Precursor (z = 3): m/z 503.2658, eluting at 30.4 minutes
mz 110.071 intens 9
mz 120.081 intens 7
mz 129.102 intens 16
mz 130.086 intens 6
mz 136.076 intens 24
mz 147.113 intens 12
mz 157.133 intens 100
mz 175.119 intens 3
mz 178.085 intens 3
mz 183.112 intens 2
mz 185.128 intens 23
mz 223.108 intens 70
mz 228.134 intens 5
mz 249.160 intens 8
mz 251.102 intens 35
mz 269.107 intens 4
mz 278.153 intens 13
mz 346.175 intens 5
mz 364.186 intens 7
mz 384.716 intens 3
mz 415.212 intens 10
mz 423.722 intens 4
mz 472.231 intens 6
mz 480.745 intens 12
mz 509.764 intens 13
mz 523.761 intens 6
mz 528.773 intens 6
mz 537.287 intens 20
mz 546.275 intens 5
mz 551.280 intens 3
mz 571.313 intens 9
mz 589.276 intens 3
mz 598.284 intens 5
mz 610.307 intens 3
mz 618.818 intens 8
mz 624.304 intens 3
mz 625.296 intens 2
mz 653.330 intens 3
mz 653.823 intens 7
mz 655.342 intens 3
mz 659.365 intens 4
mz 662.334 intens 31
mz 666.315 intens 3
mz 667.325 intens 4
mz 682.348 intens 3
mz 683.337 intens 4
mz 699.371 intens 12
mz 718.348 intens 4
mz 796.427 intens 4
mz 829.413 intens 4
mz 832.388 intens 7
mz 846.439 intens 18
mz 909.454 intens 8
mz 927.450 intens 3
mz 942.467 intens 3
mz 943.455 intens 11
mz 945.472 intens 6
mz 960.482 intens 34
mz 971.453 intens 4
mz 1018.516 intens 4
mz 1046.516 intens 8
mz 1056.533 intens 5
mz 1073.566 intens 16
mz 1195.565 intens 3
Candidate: ALSYLNFQRHMK 0.99
Theoretical neutral mass: 1506.7766 Da
Error: -0.7 ppm
Bond coverage: 10 of 11
Observed mass: 1506.776 Da
Stretches of unproven order: A1-L2
Assignments:
mz,ion
110.071,imm. H
120.081,imm. F
129.102,y1-H2O
130.086,y1-NH3
136.076,imm. Y
147.113,y1
157.133,a2
185.128,b2
223.108,internal-SY-CO
228.134,internal-LN
251.102,internal-SY
269.107,internal-HM
278.153,y2
346.175,internal-LSY-H2O
364.186,internal-LSY
415.212,y3
423.722,y6²⁺
472.231,y7-NH3²⁺
480.745,y7²⁺
528.773,y8-NH3²⁺
537.287,y8²⁺
546.275,internal-NFQR
571.313,y4
610.307,y9-NH3²⁺
618.818,y9²⁺
653.330,y10-H2O²⁺
653.823,y10-NH3²⁺
662.334,y10²⁺
682.348,y5-NH3
699.371,y5
829.413,y6-NH3
846.439,y6
943.455,y7-NH3
960.482,y7
1056.533,y8-NH3
1073.566,y8

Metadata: The sample: run type: standard. Peptides were fragmented with HCD. Origin: chemical peptide synthesis.